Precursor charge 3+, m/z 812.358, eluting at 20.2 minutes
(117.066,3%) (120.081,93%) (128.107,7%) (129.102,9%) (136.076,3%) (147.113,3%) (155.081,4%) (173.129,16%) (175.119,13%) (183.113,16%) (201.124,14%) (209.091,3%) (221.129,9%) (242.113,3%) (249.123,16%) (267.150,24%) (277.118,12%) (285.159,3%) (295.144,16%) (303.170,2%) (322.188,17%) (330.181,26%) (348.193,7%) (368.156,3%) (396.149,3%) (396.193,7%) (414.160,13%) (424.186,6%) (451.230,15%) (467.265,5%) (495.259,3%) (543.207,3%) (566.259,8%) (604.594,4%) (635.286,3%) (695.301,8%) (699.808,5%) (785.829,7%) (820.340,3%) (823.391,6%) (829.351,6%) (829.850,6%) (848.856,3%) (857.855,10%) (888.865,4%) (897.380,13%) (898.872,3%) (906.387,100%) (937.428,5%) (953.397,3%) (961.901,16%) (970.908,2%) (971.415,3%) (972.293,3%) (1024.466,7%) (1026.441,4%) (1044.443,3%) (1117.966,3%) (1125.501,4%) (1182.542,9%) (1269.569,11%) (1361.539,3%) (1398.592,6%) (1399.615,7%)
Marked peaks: 175.119 y(1) +R | 322.188 y(2) +F | 451.230 y(3) +E | 566.259 y(4) +D | 695.301 y(5) +E | 823.391 y(6) +K | 937.428 y(7) +N | 1024.466 y(8) +S | 1125.501 y(9) +T | 1182.542 y(10) +G | 1269.569 y(11) +S | 635.286 y(11)++ | 1398.592 y(12) +E | 699.808 y(12)++ | 785.829 y(14)++ +GD | 829.351 y(15)++ +S | 857.855 y(16)++ +G | 906.387 y(17)++ +P | 970.908 y(18)++ +E | 1044.443 y(19)++ +F | 1117.966 y(20)++ +F | 201.124 b(2) +VT | 348.193 b(3) +F | 495.259 b(4) +F | 820.340 y(15)-H2O++ | 848.856 y(16)-H2O++ | 897.380 y(17)-H2O++ | 961.901 y(18)-H2O++ | 183.113 b(2)-H2O | 330.181 b(3)-H2O | 173.129 a(2) | 467.265 a(4) | 155.081 internal PG | 221.129 internal TF-CO | 242.113 internal PGS | 249.123 internal TF | 267.150 internal FF-CO | 277.118 internal FE | 295.144 internal FF | 396.193 internal TFF | 414.160 internal PGSGD | 424.186 internal FFE | 543.207 internal PGSGDE | 120.081 immonium F | 829.850 y(15)++ M+1 | 971.415 y(18)++ M+1
Proposed sequence: VTFFEPGSGDESGTSNKEDEFR
ID confidence: 0.99
Other contenders: none found
Monoisotopic mass: 2434.0561 Da | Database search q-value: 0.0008 | Protein: Double-stranded RNA-binding protein Staufen homolog 1 (PAL_GLEAN10024452, L5K0J5) | Residues: 477-498 | Measured neutral mass: 2434.052 Da | Order not shown by the fragments: V1-T2, G9-D10

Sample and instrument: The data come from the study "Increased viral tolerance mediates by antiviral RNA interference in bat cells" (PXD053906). organism=Pteropus alecto. Recorded for this sample: strain: PaKi (bat kidney cell line); material: cell lysate immunoprecipitate; treatment: Sindbis virus (SINV-GFP) infection; dose: MOI 0.5; time: 24 h post infection; extract: J2 anti-dsRNA antibody pull-down. Digestion of the proteins employed trypsin. Acquired on Q Exactive HF with HCD.